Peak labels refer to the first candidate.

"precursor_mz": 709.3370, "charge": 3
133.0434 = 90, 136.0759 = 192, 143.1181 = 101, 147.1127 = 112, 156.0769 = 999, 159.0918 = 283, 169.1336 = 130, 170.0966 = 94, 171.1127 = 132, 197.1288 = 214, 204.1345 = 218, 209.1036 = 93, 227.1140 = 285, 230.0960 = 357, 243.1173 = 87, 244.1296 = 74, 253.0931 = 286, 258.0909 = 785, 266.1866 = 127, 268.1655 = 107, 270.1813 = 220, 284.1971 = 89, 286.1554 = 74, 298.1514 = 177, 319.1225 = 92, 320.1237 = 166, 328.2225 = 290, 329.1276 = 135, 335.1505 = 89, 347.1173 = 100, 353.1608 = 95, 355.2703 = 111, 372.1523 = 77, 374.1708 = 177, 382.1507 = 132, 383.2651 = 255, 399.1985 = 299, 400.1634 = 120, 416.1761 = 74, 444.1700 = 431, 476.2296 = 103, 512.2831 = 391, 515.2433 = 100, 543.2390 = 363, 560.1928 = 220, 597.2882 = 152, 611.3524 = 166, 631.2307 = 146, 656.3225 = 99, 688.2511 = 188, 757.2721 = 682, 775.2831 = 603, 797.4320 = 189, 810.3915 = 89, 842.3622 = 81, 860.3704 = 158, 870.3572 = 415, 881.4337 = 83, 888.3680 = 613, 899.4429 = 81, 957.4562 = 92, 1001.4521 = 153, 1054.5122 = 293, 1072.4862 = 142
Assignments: 156.08: y1 +H | 227.11: y2 +A | 298.15: y3 +A | 399.20: y4 +T | 512.28: y5 +L | 611.35: y6 +V | 797.43: y7 +W | 957.46: y8 +C(cam) | 1054.51: y9 +P | 253.09: b2 +HD | 400.16: b3 +F | 560.19: b4 +C(cam) | 631.23: b5 +A | 688.25: b6 +G | 775.28: b7 +S | 888.37: b8 +L | 1001.45: b9 +I | 1072.49: b10 +A | 209.10: y2-H2O | 382.15: b3-H2O | 757.27: b7-H2O | 870.36: b8-H2O | 860.37: a8 | 230.10: internal PC(cam)-CO | 244.13: internal TAA | 258.09: internal PC(cam) | 286.16: internal WV | 319.12: internal C(cam)W-CO | 329.13: internal APC(cam) | 347.12: internal C(cam)W | 444.17: internal PC(cam)W | 543.24: internal PC(cam)WV | 656.32: internal PC(cam)WVL | 133.04: immonium C(cam) | 159.09: immonium W
Proposed sequence: HDFC(cam)AGSLIAPC(cam)WVLTAAH
Estimated confidence: high
PTMs: carbamidomethylation on C4 and carbamidomethylation on C12; Chemical formula: C95H140N26O26S2; Theoretical neutral mass: 2124.9874 Da; Error: +0.9 ppm; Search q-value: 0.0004; Organism: Equus caballus; Precursor neutral mass: 2124.989 Da; Order taken from the database: H1-D2

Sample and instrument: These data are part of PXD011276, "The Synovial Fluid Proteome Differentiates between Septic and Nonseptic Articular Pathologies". The sample analysed here came from Equus caballus. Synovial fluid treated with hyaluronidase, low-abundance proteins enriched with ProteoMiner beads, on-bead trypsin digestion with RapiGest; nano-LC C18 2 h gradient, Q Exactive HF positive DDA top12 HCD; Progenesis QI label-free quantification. Conditions of this sample: material: synovial fluid; health: osteoarthritis; extract: ProteoMiner low-abundance protein enrichment, on-bead tryptic digest. Proteins were digested with trypsin.